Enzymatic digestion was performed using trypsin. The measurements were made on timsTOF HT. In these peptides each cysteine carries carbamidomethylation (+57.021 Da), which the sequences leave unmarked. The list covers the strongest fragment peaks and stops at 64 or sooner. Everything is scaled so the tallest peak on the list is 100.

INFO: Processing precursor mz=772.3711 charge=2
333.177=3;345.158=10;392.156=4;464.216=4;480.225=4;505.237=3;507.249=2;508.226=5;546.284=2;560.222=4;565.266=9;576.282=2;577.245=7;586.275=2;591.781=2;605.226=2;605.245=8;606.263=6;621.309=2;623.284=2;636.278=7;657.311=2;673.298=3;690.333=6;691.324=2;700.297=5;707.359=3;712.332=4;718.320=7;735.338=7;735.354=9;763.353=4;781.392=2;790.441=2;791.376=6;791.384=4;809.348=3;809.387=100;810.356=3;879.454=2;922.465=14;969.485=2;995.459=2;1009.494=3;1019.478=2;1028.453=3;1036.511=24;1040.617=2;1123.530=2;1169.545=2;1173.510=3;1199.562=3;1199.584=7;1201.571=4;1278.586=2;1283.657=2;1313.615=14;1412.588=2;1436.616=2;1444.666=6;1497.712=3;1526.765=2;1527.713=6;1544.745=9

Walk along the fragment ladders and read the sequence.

The precursor m/z of 772.3711 at charge 2+ translates to a neutral mass of 1542.728 Da.

y series, C-terminal end first, starting from the mass of water plus a proton (19.018):
y ion 333.177: +314.159 = a gap that may be K + W (this step gives no order)
y ion 464.216: +131.039 = M
y ion 565.266: +101.050 = T
y ion 712.332: +147.066 = F
y ion 809.387: +97.055 = P
y ion 922.465: +113.078 = L/I
y ion 1036.511: +114.046 = N
y ion 1199.584: +163.073 = Y
y ion 1313.615: +114.031 = N
y ion 1444.666: +131.051 = M
Last y ion to MH+: 99.07 = V

b ladder, starting at 1.007 for a proton, read from the N-terminus:
b ion 345.158: +344.151 = a gap, left open
b ion 508.226: +163.068 = Y
b ion 735.354: +227.128 = a gap that may be A + R, or L/I + N, or Q + V (this step gives no order)

Result: VMNYNLPFTM[314.159 Da], incomplete where a mass is shown. Read L as L or I.

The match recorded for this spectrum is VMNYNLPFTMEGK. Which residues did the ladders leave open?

Gap 314.159 -> EGK (314.159)
Calculated mass 1542.721 Da; observed 1542.728 Da.

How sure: 99%
Marked peaks:
| m/z | ion |
|---|---|
| 333.177 | y3 |
| 345.158 | b3 |
| 392.156 | internal-NYN |
| 464.216 | y4 |
| 480.225 | a4 |
| 505.237 | internal-NYNL |
| 508.226 | b4 |
| 565.266 | y5 |
| 591.781 | y10-NH3 2+ |
| 605.245 | b5-NH3 |
| 657.311 | y11 2+ |
| 707.359 | a6 |
| 712.332 | y6 |
| 718.320 | b6-NH3 |
| 735.354 | b6 |
| 763.353 | precursor-H2O 2+ |
| 791.376 | y7-H2O |
| 809.387 | y7 |
| 922.465 | y8 |
| 1019.478 | y9-NH3 |
| 1036.511 | y9 |
| 1199.584 | y10 |
| 1313.615 | y11 |
| 1444.666 | y12 |